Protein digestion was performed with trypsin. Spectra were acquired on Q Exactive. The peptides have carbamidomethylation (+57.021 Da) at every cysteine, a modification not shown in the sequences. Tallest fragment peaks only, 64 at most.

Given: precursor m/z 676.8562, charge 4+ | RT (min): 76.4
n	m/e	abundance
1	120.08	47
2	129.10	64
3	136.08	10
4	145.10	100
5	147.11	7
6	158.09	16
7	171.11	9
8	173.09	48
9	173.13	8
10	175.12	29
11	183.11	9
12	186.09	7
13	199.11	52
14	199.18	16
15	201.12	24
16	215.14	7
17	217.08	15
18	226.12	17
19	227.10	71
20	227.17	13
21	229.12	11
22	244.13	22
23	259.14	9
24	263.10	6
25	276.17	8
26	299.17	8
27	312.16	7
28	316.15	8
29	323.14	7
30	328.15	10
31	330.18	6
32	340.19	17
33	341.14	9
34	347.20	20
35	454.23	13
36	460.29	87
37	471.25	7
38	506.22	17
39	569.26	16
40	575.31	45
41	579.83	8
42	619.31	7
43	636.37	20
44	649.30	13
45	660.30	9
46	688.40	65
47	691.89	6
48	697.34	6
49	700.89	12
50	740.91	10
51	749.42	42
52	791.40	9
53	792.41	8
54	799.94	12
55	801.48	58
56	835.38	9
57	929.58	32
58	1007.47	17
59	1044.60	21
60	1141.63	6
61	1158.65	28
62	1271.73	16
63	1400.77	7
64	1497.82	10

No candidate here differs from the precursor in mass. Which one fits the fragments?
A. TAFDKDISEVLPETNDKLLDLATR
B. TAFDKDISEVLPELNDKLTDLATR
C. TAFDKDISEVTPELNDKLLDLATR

Chosen: C (TAFDKDISEVTPELNDKLLDLATR). Matched b and y ions by option: 15 for A, 9 for B and 21 for C.

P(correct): 99%
Matched peaks: {"immonium F": 120.08, "a2": 145.10, "y1-NH3": 158.09, "int(TP-CO)": 171.11, "b2": 173.09, "int(IS-CO)": 173.13, "y1": 175.12, "int(IS-H2O)": 183.11, "int(TP)": 199.11, "int(LL-CO)": 199.18, "int(IS)": 201.12, "int(SE)": 217.08, "int(PE)": 227.10, "int(LL)": 227.17, "int(DI)": 229.12, "int(DK)": 244.13, "y2-NH3": 259.14, "int(FD)": 263.10, "y2": 276.17, "int(DIS)": 316.15, "int(TPE)": 328.15, "y3-NH3": 330.18, "int(PEL)": 340.19, "y3": 347.20, "y4": 460.29, "int(LNDK)": 471.25, "int(FDKD)": 506.22, "int(PELND)": 569.26, "y5": 575.31, "y10^2+": 579.83, "y11^2+": 636.37, "b6-H2O": 660.30, "y6": 688.40, "y12-H2O^2+": 691.89, "y12^2+": 700.89, "y13-NH3^2+": 740.91, "y13^2+": 749.42, "b7": 791.40, "y14^2+": 799.94, "y7": 801.48, "y8": 929.58, "b9": 1007.47, "y9": 1044.60, "y10-NH3": 1141.63, "y10": 1158.65, "y11": 1271.73, "y12": 1400.77, "y13": 1497.82}